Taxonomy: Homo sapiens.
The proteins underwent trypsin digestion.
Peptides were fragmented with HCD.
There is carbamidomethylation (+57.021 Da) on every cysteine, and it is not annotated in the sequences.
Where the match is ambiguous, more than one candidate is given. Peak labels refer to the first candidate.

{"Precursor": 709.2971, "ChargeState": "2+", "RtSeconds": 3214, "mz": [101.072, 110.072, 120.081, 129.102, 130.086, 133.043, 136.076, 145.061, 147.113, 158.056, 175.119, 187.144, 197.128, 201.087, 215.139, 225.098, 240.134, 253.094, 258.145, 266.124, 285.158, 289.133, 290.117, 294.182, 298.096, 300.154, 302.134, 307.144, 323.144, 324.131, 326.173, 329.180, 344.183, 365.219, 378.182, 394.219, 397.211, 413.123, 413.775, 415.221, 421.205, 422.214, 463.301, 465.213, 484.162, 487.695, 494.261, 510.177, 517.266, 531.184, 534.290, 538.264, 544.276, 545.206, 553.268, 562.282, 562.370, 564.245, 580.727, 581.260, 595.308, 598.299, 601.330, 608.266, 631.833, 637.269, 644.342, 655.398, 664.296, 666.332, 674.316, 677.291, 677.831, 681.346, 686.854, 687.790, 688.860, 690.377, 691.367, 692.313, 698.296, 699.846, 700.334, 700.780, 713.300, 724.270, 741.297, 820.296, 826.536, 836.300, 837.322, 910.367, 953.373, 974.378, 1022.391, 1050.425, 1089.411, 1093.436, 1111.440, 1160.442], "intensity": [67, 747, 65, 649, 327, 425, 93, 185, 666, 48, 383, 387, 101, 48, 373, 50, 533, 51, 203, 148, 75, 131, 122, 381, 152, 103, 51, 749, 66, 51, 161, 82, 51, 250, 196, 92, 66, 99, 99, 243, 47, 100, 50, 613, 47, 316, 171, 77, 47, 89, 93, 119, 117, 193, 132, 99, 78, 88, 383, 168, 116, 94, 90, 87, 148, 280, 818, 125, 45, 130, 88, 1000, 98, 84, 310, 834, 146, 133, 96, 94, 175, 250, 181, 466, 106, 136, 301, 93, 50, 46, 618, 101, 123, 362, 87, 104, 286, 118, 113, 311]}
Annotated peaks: 147.113 is y1 +K | 307.144 is y2 +C | 378.182 is y3 +A | 465.213 is y4 +S | 677.291 is y6 +PD | 837.322 is y7 +C | 974.378 is y8 +H | 487.695 is y8 2+ | 1089.411 is y9 +D | 545.206 is y9 2+ | 1160.442 is y10 +A | 580.727 is y10 2+ | 637.269 is y11 2+ +I | 145.061 is b1 +(carb)-T | 258.145 is b2 +I | 329.180 is b3 +A | 581.260 is b5 +DH | 741.297 is b6 +C | 953.373 is b8 +PD | 1111.440 is b10 +SA | 129.102 is y1-H2O | 130.086 is y1-NH3 | 289.133 is y2-H2O | 290.117 is y2-NH3 | 820.296 is y7-NH3 | 240.134 is b2-H2O | 1022.391 is b9-H2O | 1093.436 is b10-H2O | 713.300 is a6 | 700.780 is precursor-NH3 2+ | 225.098 is internal-DH-CO | 253.094 is internal-DH | 298.096 is internal-HC | 300.154 is internal-IAD | 324.131 is internal-ADH | 413.123 is internal-DHC | 484.162 is internal-ADHC | 510.177 is internal-DHCP | 531.184 is internal-PDSAC | 110.072 is imm H | 133.043 is imm C(cam)
Sequence: (carb)-TIADHCPDSACK (prob. 99%)
Calculated mass: 1416.5762 Da
Intensity explained: 57%
Organism: Homo sapiens
Residues whose order the peaks leave open: P7-D8